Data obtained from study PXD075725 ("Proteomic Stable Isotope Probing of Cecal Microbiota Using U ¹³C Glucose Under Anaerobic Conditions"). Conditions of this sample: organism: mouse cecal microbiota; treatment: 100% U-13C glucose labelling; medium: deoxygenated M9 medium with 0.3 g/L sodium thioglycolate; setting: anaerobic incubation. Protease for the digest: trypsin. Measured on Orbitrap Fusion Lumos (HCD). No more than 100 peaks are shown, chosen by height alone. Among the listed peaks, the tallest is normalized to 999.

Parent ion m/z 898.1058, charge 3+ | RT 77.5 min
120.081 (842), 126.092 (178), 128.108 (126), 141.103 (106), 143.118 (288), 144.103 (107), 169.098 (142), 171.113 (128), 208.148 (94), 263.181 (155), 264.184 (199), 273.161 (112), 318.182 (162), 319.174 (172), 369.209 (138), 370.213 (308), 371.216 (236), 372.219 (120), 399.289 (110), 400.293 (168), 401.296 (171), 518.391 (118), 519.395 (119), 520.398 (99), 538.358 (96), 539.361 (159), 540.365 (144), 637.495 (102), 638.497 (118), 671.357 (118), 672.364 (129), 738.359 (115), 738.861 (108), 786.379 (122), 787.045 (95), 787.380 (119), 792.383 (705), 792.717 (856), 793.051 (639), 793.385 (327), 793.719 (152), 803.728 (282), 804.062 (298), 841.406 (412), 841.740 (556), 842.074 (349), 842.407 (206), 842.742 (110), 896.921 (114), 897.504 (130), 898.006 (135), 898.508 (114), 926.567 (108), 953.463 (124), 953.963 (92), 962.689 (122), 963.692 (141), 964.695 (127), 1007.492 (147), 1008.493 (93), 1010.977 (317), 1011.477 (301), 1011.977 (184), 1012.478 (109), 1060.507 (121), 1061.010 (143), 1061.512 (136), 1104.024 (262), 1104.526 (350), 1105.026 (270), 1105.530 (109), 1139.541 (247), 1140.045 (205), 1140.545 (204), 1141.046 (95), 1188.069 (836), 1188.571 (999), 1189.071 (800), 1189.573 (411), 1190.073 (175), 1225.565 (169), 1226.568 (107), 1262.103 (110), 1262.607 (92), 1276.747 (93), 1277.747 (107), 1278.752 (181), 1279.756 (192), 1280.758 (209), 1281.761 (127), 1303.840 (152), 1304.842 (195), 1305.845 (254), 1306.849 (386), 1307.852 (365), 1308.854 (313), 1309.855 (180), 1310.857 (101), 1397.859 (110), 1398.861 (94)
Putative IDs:
#1 GIFPASVDLTTDLHSMGQFIQDGSR (confidence 99%)
Formula: C117H182N32O39S
Calculated mass: 2691.2963 Da
Cleavages seen: 11 of 24
Identified fragments: 120.081 immonium F; 143.118 a2; 171.113 b2; 318.182 b3; 319.174 y3; 738.359 y13^2+; 738.861 y13^2+ 13C; 792.383 y22^3+; 792.717 y22^3+ 13C; 793.051 y22^3+ 13C2; 793.385 y22^3+ 13C3; 841.406 y23^3+; 841.740 y23^3+ 13C; 842.074 y23^3+ 13C2; 842.407 y23^3+ 13C3; 953.463 y17^2+; 953.963 y17^2+ 13C; 1007.492 y9; 1008.493 y9 13C; 1010.977 y18^2+; 1011.477 y18^2+ 13C; 1011.977 y18^2+ 13C2; 1012.478 y18^2+ 13C3; 1060.507 y19^2+; 1061.010 y19^2+ 13C; 1061.512 y19^2+ 13C2; 1104.024 y20^2+; 1104.526 y20^2+ 13C; 1105.026 y20^2+ 13C2; 1105.530 y20^2+ 13C3; 1139.541 y21^2+; 1140.045 y21^2+ 13C; 1140.545 y21^2+ 13C2; 1141.046 y21^2+ 13C3; 1188.069 y22^2+; 1188.571 y22^2+ 13C; 1189.071 y22^2+ 13C2; 1189.573 y22^2+ 13C3; 1225.565 y11; 1226.568 y11 13C